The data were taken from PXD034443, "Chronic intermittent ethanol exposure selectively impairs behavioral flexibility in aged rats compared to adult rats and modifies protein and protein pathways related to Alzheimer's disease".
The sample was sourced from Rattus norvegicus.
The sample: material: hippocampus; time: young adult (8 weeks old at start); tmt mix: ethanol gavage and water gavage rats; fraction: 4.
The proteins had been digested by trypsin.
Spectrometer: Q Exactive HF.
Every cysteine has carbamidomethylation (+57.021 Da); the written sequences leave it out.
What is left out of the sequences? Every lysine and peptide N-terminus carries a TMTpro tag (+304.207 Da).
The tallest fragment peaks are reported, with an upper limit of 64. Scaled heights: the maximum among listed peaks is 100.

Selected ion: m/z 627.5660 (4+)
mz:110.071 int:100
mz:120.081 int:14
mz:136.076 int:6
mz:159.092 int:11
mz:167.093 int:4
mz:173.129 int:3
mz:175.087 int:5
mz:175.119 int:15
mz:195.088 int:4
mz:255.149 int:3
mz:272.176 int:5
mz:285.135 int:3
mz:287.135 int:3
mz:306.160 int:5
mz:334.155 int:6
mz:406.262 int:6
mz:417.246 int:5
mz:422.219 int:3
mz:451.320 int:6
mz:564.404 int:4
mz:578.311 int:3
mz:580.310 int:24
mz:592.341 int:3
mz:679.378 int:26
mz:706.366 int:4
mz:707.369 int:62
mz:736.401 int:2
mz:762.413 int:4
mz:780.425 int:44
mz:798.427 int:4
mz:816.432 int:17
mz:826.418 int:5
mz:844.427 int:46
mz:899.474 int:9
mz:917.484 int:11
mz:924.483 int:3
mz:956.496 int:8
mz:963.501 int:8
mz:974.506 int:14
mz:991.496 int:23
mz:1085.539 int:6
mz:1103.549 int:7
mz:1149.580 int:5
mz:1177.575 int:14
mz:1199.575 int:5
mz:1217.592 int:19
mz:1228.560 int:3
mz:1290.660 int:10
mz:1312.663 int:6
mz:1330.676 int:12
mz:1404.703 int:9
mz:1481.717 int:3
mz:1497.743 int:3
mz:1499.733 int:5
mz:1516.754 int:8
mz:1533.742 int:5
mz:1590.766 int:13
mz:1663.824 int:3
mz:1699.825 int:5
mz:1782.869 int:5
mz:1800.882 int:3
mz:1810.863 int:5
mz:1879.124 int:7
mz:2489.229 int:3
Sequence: TWDHFWLNEGHTVYLER (prob. 99%)
Modifications: only the fixed ones | Precursor mass error: -0.2 ppm | Explained intensity: 90% | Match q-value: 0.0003 | Protein match: Leukotriene A-4 hydrolase (Lta4h, P30349) | Species: Rattus norvegicus
Fragment annotation:
* 110.071 = imm. H
* 120.081 = imm. F
* 136.076 = imm. Y
* 159.092 = imm. W
* 167.093 = internal GH-CO
* 175.119 = y1
* 195.088 = internal GH
* 285.135 = internal HF
* 287.135 = y2-NH3
* 306.160 = internal FW-CO
* 334.155 = internal FW
* 406.262 = b1
* 417.246 = y3
* 580.310 = y4
* 592.341 = b2
* 679.378 = y5
* 707.369 = b3
* 762.413 = y6-H2O
* 780.425 = y6
* 816.432 = a4
* 826.418 = b4-H2O
* 844.427 = b4
* 899.474 = y7-H2O
* 917.484 = y7
* 956.496 = y8-H2O
* 963.501 = a5
* 974.506 = y8
* 991.496 = b5
* 1085.539 = y9-H2O
* 1103.549 = y9
* 1149.580 = a6
* 1177.575 = b6
* 1199.575 = y10-H2O
* 1217.592 = y10
* 1290.660 = b7
* 1312.663 = y11-H2O
* 1330.676 = y11
* 1404.703 = b8
* 1499.733 = y12-NH3
* 1516.754 = y12
* 1533.742 = b9
* 1590.766 = b10
* 1663.824 = y13
* 1782.869 = y14-H2O
* 1800.882 = y14
* 1810.863 = b12-H2O